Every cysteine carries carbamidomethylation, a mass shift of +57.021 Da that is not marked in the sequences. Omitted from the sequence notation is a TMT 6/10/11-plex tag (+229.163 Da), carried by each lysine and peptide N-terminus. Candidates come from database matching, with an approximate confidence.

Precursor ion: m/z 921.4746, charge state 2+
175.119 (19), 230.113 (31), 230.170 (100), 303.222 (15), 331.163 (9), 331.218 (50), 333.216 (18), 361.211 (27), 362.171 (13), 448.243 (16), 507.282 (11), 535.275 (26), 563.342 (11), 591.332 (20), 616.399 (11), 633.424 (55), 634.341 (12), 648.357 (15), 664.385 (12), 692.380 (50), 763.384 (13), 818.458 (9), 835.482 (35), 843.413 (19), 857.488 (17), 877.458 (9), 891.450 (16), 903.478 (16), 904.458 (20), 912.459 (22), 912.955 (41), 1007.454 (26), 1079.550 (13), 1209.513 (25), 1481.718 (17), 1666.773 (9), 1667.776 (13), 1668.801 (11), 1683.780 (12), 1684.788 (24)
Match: MSSVEEDSDTKR, probability 90%
Modifications: only the fixed ones
Chemical formula: C69[13C]8H130N18[15N]2O29S
Error: +5.6 ppm
Backbone bonds with an ion: 8 of 11
Precursor neutral mass: 1840.935 Da
Order not shown by the fragments: E6-D7, S8-D9, T10-K11
Identified fragments: 175.119 = y1, 633.424 = y3, 835.482 = y5, 1079.550 = y7, 1481.718 = y11, 361.211 = b1, 448.243 = b2, 535.275 = b3, 634.341 = b4, 763.384 = b5, 1007.454 = b7, 1209.513 = b9, 616.399 = y3-NH3, 818.458 = y5-NH3, 333.216 = a1, 507.282 = a3, 912.459 = parent-H2O²⁺, 912.955 = parent-NH3²⁺, 230.170 = cleaved tag

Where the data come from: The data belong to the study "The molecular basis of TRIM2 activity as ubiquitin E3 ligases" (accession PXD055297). Species listed for the study: Homo sapiens and Mus musculus. Protease used: trypsin. Fragmentation was done with HCD.